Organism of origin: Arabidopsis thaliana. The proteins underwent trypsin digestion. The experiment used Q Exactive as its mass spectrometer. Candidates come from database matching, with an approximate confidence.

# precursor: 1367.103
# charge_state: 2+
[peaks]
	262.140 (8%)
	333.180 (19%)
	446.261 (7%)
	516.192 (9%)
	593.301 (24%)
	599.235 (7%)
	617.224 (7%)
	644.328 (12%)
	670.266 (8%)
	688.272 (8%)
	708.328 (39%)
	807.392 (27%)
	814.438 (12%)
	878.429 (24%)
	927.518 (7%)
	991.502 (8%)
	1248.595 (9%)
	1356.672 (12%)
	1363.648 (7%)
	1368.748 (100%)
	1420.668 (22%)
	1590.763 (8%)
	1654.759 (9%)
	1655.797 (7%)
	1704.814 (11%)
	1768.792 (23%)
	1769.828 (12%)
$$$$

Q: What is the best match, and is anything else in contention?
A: TASC[Carbamidomethyl]GGTAC[Carbamidomethyl]VNSFGDEQLAVDM[Oxidation]LADK
Match probability: 0.99

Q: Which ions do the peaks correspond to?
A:
262.140: y2
333.180: y3
446.261: y4
516.192: b6-H2O
593.301: y5
617.224: b7-H2O
644.328: y6-CH4SO
688.272: b8-H2O
708.328: y6
807.392: y7
878.429: y8
927.518: y9-CH4SO
991.502: y9
1248.595: y11
1356.672: y13-CH4SO
1363.648: y12
1420.668: y13
1590.763: y15-CH4SO
1654.759: y15
1704.814: y16-CH4SO
1768.792: y16

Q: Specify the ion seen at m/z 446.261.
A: You are looking at y4 at m/z 446.261, which corresponds to the last 4 residues (LADK), charge 1+.

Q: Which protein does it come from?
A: Sedoheptulose-1,7-bisphosphatase, chloroplastic (At3g55800, P46283), residues 113 to 138; number of other genes with the same peptide: 1.